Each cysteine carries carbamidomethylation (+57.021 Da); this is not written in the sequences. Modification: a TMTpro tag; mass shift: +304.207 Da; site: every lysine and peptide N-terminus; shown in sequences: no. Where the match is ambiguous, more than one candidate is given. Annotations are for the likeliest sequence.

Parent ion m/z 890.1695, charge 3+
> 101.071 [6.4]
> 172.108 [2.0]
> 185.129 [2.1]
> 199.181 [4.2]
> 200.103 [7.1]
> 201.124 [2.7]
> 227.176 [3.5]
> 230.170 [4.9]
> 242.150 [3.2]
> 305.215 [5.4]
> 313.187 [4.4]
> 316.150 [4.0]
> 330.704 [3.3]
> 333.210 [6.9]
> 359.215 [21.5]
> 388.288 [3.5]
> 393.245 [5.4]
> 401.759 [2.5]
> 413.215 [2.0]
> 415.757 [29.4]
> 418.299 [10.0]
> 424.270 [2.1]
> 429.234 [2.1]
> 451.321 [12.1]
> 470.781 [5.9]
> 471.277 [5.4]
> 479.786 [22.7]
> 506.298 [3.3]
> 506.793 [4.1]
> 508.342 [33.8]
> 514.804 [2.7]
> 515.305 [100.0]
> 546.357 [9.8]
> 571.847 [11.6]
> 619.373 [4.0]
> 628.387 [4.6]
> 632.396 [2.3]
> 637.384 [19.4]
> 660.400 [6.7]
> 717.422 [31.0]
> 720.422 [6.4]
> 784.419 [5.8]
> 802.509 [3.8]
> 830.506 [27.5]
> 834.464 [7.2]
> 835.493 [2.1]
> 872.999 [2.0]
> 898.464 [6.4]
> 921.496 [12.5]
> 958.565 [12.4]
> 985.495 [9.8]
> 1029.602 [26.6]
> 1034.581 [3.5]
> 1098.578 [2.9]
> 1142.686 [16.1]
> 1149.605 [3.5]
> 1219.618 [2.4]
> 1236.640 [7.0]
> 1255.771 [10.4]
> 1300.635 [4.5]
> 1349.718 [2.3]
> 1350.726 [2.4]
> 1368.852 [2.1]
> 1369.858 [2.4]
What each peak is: 451.321 y1 +K; 508.342 y2 +G; 637.384 y3 +E; 784.419 y4 +M(ox); 898.464 y5 +N; 985.495 y6 +S; 1098.578 y7 +L; 1300.635 y9 +SD; 418.299 b1 +L; 546.357 b2 +Q; 660.400 b3 +N; 717.422 b4 +G; 830.506 b5 +L; 958.565 b6 +Q; 1029.602 b7 +A; 1142.686 b8 +L; 1255.771 b9 +L; 1368.852 b10 +I; 619.373 y3-H2O; 720.422 y4-CH4SO; 834.464 y5-CH4SO; 921.496 y6-CH4SO; 1034.581 y7-CH4SO; 1149.605 y8-CH4SO; 1236.640 y9-CH4SO; 1349.718 y10-CH4SO; 802.509 a5; 172.108 QA-CO internal; 185.129 AL internal; 199.181 LL-CO internal; 200.103 QA internal; 201.124 IS internal; 227.176 LL internal; 242.150 LQ internal; 313.187 LQA internal; 316.150 ISD internal; 413.215 QNGL internal; 429.234 LISD internal; 101.071 imm. Q; 305.215 intact tag; 1350.726 y10-CH4SO isotope; 1369.858 b10 isotope
Top hit: LQNGLQALLISDLSNM(ox)EGK (0.99)
PTMs: oxidation on M16; Mass error: +3.9 ppm; Cleavages seen: 17 of 18; From protein: Nardilysin (NRDC, O43847); Protein positions: 118-136; Residues the ladder does not order: S11-D12

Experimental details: Sample details: organism: Homo sapiens; influenza A virus; strain: A549; material: cells; fraction: F14. Proteins were subjected to digestion with trypsin. Ion dissociation was performed by HCD.